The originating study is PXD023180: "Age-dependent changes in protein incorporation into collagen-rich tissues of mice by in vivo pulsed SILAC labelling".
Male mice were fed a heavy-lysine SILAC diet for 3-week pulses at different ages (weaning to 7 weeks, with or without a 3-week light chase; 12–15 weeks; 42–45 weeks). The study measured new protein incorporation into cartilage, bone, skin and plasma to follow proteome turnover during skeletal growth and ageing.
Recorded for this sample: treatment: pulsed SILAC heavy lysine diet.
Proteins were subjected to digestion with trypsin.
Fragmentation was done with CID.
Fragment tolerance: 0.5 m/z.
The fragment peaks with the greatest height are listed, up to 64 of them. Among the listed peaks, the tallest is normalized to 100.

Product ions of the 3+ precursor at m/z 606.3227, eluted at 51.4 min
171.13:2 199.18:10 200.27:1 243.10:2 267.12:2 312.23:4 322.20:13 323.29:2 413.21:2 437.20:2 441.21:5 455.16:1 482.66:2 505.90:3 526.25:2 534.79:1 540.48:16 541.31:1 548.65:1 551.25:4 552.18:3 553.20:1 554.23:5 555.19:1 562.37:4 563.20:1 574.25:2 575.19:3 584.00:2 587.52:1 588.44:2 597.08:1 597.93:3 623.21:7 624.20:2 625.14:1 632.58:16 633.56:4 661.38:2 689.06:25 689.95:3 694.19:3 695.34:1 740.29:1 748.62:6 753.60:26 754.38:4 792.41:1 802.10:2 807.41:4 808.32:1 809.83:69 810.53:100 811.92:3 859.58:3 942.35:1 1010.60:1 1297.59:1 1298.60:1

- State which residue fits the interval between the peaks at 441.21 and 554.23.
  Observed 113.02, residue mass 113.08, matched to leucine or isoleucine (L/I).

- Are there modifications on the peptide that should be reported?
  No, nothing to report.

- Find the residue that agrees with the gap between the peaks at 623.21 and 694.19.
  A gap of 70.98 fits alanine (A), residue mass 71.04.

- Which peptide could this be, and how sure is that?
  VVLEIDNARLAADDFR (very high, 99%)

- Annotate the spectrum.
  199.18 is b2, 322.20 is y2, 441.21 is b4, 482.66 is y8 2+, 505.90 is b9 2+, 540.48 is y14 3+, 554.23 is b5, 555.19 is b5 13C, 562.37 is b10 2+, 575.19 is y10 2+, 597.93 is b11 2+, 623.21 is y5, 624.20 is y5 13C, 632.58 is y11 2+, 689.06 is y12 2+, 694.19 is y6, 695.34 is y6 13C, 748.62 is b14 2+, 753.60 is y13 2+, 807.41 is y7, 808.32 is y7 13C, 809.83 is y14 2+, 859.58 is y15 2+